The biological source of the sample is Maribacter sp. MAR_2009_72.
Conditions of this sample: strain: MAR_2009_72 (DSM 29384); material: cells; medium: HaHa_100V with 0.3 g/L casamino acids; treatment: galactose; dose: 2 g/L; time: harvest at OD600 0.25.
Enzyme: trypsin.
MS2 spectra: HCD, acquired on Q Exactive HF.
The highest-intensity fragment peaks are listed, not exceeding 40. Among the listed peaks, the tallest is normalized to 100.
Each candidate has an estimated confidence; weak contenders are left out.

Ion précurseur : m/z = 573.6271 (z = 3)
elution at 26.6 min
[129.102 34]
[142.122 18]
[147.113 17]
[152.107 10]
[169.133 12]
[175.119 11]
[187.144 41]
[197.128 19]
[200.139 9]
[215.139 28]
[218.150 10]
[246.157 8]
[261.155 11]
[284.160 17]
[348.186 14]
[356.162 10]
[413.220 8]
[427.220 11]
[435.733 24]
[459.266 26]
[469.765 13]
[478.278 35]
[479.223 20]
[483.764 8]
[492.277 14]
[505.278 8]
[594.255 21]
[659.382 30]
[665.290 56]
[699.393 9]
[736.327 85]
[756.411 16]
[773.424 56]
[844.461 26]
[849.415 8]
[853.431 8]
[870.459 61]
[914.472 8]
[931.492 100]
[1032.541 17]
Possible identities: {"SKRPVMGNIAADMSNK": "almost certain, 99%"}
Calculated monoisotopic mass: 1717.8604 Da
Precursor error: -0.5 ppm
Intensity explained: 48%
Bond coverage: 10 of 15
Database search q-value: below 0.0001
Precursor neutral mass: 1717.859 Da
Marked peaks:
129.102 y1-H2O
147.113 y1
169.133 PV-CO internal
197.128 PV internal
261.155 y2
348.186 y3
427.220 b8-NH3 2+
435.733 b8 2+
479.223 y4
483.764 b9-NH3 2+
492.277 b9 2+
594.255 y5
665.290 y6
699.393 b6
736.327 y7
756.411 b7
849.415 y8
853.431 b8-NH3
870.459 b8
Likely interfering peptide: LTSANSINVAR/2 at m/z 573.32, with y1 175.119, b2 215.139, y2 246.157, y4 459.266, y6 659.382, y7 773.424, y8 844.461, y9 931.492, y10 1032.541